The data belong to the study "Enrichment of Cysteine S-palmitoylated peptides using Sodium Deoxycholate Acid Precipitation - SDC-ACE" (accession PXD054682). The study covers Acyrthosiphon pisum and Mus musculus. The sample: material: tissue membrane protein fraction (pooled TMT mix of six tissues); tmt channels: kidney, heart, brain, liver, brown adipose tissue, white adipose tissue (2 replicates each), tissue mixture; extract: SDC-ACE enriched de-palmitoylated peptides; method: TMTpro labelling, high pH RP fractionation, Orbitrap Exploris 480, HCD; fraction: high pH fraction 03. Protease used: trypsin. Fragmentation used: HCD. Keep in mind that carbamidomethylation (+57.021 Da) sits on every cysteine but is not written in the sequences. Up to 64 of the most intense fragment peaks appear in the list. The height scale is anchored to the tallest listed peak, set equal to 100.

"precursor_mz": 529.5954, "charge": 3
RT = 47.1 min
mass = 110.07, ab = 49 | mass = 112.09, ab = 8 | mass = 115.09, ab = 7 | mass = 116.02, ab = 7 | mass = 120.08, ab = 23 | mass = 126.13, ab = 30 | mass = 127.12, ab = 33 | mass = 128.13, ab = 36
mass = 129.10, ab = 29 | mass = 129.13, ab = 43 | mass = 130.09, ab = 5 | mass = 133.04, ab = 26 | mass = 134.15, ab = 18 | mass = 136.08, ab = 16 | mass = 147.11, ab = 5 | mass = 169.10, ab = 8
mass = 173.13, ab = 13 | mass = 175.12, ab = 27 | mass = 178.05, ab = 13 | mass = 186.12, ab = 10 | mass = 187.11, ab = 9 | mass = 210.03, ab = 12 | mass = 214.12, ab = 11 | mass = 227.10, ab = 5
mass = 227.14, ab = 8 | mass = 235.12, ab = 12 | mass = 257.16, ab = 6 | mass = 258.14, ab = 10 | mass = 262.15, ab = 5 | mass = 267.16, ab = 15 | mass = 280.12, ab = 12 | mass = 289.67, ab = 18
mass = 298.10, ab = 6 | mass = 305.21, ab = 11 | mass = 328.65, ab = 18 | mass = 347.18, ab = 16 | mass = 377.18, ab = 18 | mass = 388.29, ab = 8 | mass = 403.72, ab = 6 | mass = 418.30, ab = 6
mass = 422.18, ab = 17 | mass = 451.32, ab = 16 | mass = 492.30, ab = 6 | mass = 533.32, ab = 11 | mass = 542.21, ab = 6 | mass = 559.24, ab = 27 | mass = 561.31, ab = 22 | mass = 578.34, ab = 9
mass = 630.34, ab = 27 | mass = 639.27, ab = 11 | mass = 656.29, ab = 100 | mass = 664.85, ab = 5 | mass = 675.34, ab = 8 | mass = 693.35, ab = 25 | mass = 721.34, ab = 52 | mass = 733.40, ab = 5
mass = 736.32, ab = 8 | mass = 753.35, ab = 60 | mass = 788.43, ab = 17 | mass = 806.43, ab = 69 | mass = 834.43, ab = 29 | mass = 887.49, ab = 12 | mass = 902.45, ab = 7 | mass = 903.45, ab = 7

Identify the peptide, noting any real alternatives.
SIRGFCLPPHCSR
Probability correct: 99%

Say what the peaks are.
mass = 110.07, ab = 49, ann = imm H | mass = 112.09, ab = 8, ann = imm R-NH3 | mass = 115.09, ab = 7, ann = n/a | mass = 116.02, ab = 7, ann = n/a | mass = 120.08, ab = 23, ann = imm F | mass = 126.13, ab = 30, ann = n/a | mass = 127.12, ab = 33, ann = n/a | mass = 128.13, ab = 36, ann = n/a
mass = 129.10, ab = 29, ann = n/a | mass = 129.13, ab = 43, ann = n/a | mass = 130.09, ab = 5, ann = n/a | mass = 133.04, ab = 26, ann = imm C(cam) | mass = 134.15, ab = 18, ann = n/a | mass = 136.08, ab = 16, ann = n/a | mass = 147.11, ab = 5, ann = n/a | mass = 169.10, ab = 8, ann = n/a
mass = 173.13, ab = 13, ann = a2 | mass = 175.12, ab = 27, ann = y1 | mass = 178.05, ab = 13, ann = n/a | mass = 186.12, ab = 10, ann = n/a | mass = 187.11, ab = 9, ann = n/a | mass = 210.03, ab = 12, ann = n/a | mass = 214.12, ab = 11, ann = n/a | mass = 227.10, ab = 5, ann = n/a
mass = 227.14, ab = 8, ann = n/a | mass = 235.12, ab = 12, ann = PH internal | mass = 257.16, ab = 6, ann = n/a | mass = 258.14, ab = 10, ann = n/a | mass = 262.15, ab = 5, ann = y2 | mass = 267.16, ab = 15, ann = n/a | mass = 280.12, ab = 12, ann = y4++ | mass = 289.67, ab = 18, ann = n/a
mass = 298.10, ab = 6, ann = HC internal | mass = 305.21, ab = 11, ann = n/a | mass = 328.65, ab = 18, ann = y5++ | mass = 347.18, ab = 16, ann = n/a | mass = 377.18, ab = 18, ann = y6++ | mass = 388.29, ab = 8, ann = n/a | mass = 403.72, ab = 6, ann = n/a | mass = 418.30, ab = 6, ann = n/a
mass = 422.18, ab = 17, ann = y3 | mass = 451.32, ab = 16, ann = n/a | mass = 492.30, ab = 6, ann = n/a | mass = 533.32, ab = 11, ann = a5 | mass = 542.21, ab = 6, ann = y4-NH3 | mass = 559.24, ab = 27, ann = y4 | mass = 561.31, ab = 22, ann = b5 | mass = 578.34, ab = 9, ann = n/a
mass = 630.34, ab = 27, ann = n/a | mass = 639.27, ab = 11, ann = y5-NH3 | mass = 656.29, ab = 100, ann = y5 | mass = 664.85, ab = 5, ann = n/a | mass = 675.34, ab = 8, ann = n/a | mass = 693.35, ab = 25, ann = a6 | mass = 721.34, ab = 52, ann = b6 | mass = 733.40, ab = 5, ann = n/a
mass = 736.32, ab = 8, ann = y6-NH3 | mass = 753.35, ab = 60, ann = y6 | mass = 788.43, ab = 17, ann = n/a | mass = 806.43, ab = 69, ann = a7 | mass = 834.43, ab = 29, ann = b7 | mass = 887.49, ab = 12, ann = n/a | mass = 902.45, ab = 7, ann = n/a | mass = 903.45, ab = 7, ann = n/a

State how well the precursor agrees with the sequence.
Since the calculated m/z is 529.5941, the error works out to +2.4 ppm.